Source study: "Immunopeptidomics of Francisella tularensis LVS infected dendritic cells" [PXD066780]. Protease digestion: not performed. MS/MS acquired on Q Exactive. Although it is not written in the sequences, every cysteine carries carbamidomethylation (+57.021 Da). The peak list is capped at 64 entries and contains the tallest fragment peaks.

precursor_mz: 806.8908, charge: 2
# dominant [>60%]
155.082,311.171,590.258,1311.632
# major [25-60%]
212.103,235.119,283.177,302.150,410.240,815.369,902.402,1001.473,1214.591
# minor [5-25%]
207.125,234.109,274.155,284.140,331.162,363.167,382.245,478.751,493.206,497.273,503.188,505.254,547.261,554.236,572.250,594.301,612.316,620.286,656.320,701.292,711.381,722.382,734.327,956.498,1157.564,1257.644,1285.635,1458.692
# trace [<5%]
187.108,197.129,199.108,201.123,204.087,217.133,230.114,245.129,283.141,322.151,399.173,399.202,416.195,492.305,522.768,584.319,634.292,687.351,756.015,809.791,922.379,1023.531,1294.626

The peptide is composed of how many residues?
The peptide has 16 residues.

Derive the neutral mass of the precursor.
Take the m/z, subtract 1.00728, multiply what remains by 2, and you get 1611.767 Da.

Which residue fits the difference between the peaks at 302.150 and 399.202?
They sit 97.052 apart, and that matches proline (P) (residue mass 97.053).

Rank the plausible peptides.
1) GPFPGGVVSPQPHSSY	confident, 99%

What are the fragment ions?
y5	590.258
b2	155.082
y13	1311.632
int PGGV	311.171
y8	902.402
y7	815.369
int PGG	212.103
int PH	235.119
int PGGVV	410.240
y9	1001.473
y12	1214.591
b3	302.150
y13++	656.320
y5-H2O	572.250
b3-H2O	284.140
y4	493.206
int PGGVVS	497.273
b13	1257.644
int PQPHS	547.261
a3	274.155
y11	1157.564
int PH-CO	207.125
b7	612.316
y6-NH3	701.292
y14	1458.692
b7-H2O	594.301
b8	711.381
int PHS	322.151
b4	399.202
b11	1023.531
y13-NH3	1294.626
int PQPHSS	634.292
int VS	187.108
a7	584.319
int PF-CO	217.133
int PF	245.129

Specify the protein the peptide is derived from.
Kinase D-interacting substrate of 220 kDa (Kidins220, E9Q9B7, Mus musculus), residues 1110 to 1125 (shared; other genes: 1).

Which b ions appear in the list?
b2, b3, b4, b7, b8, b11 and b13.

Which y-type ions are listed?
y4, y5, y7, y8, y9, y11, y12, y13 and y14.

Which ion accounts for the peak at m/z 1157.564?
m/z 1157.564 represents y11, namely the last 11 residues (GVVSPQPHSSY), charge 1+.